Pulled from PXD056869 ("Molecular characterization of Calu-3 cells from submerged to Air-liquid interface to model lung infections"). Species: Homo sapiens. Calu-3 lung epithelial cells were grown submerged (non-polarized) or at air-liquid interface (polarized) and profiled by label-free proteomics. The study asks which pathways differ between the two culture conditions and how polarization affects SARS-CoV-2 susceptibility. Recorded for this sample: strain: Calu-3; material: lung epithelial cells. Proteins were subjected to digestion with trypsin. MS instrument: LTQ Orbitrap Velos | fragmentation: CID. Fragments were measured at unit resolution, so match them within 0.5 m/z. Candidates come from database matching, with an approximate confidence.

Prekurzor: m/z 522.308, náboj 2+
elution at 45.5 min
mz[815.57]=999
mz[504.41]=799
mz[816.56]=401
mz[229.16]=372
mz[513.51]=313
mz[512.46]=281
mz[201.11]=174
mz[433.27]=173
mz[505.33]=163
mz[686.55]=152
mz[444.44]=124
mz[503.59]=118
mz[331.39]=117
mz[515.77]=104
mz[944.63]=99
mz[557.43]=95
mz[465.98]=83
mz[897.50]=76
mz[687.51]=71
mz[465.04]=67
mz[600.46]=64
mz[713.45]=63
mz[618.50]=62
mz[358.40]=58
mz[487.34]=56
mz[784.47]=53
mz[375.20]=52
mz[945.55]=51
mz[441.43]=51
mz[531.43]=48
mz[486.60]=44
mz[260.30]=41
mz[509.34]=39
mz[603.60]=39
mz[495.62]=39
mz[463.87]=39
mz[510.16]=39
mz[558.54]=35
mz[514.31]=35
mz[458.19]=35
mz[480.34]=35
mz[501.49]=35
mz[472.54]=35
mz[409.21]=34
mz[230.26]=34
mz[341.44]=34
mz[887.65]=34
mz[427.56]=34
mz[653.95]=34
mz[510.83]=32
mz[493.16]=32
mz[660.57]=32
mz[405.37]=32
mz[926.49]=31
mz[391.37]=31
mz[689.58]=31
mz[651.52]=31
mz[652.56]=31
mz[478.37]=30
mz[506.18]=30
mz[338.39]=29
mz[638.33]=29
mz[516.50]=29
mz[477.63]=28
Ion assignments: 260.30 y2 +LK, 331.39 y3 +A, 444.44 y4 +L, 557.43 y5 +I, 686.55 y6 +E, 815.57 y7 +E, 944.63 y8 +E, 229.16 b2 +VE, 358.40 b3 +E, 487.34 b4 +E, 600.46 b5 +I, 713.45 b6 +L, 784.47 b7 +A, 897.50 b8 +L, 201.11 a2, 513.51 p-H2O^2, 558.54 y5+i, 687.51 y6+i, 816.56 y7+i, 945.55 y8+i
Match: VEEEILALK
Assignment confidence: confident
Competing matches: none close
Formula: C47H82N10O16
Intensity explained: 53%
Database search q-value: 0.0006
From protein: Plectin (PLEC, Q15149)
Protein positions: 2060-2068
Taxon: Homo sapiens
Measured neutral mass: 1042.601 Da